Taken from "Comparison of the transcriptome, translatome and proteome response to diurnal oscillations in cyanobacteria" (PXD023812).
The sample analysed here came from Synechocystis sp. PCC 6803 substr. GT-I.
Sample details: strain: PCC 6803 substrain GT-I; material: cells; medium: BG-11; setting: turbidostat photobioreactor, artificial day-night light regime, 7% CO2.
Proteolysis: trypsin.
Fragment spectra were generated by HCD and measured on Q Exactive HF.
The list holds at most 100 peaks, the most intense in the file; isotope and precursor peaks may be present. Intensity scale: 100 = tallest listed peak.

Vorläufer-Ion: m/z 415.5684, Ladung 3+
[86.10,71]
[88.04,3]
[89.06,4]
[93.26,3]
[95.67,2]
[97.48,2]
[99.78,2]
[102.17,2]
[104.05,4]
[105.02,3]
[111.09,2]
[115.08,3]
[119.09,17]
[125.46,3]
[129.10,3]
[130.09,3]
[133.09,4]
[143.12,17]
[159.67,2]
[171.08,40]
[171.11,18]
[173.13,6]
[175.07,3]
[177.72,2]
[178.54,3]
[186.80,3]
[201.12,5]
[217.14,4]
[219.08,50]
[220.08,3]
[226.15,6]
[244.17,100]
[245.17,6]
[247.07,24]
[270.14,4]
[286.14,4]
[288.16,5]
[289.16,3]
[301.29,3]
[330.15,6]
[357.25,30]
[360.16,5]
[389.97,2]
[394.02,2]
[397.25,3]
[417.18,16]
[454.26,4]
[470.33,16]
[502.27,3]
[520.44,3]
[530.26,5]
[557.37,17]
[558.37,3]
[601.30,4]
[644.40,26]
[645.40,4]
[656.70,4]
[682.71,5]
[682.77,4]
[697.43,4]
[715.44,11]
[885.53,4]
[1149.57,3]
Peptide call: DMLGLASSLLPK
Confidence in the match: high, 99%
PTMs: none; Elemental formula: C55H97N13O17S; Cleavages seen: 9 of 11; Neutral mass: 1243.683 Da; Residues whose order the peaks leave open: D1-M2, P11-K12
Matched peaks: y2 at 244.17, y3 at 357.25, y4 at 470.33, y5 at 557.37, y6 at 644.40, y7 at 715.44, y9 at 885.53, b2 at 247.07, b3 at 360.16, b4 at 417.18, b5 at 530.26, b6 at 601.30, y1-H2O at 129.10, y1-NH3 at 130.09, y2-H2O at 226.15, y7-H2O at 697.43, a1 at 88.04, a2 at 219.08, a5 at 502.27, internal LG-CO at 143.12, internal LG at 171.11, internal SL-CO at 173.13, internal SS at 175.07, internal SL at 201.12, internal SSL-H2O at 270.14, internal SSL at 288.16, immonium L/I at 86.10, immonium M at 104.05, a2 iso1 at 220.08, y2 iso1 at 245.17, y5 iso1 at 558.37, y6 iso1 at 645.40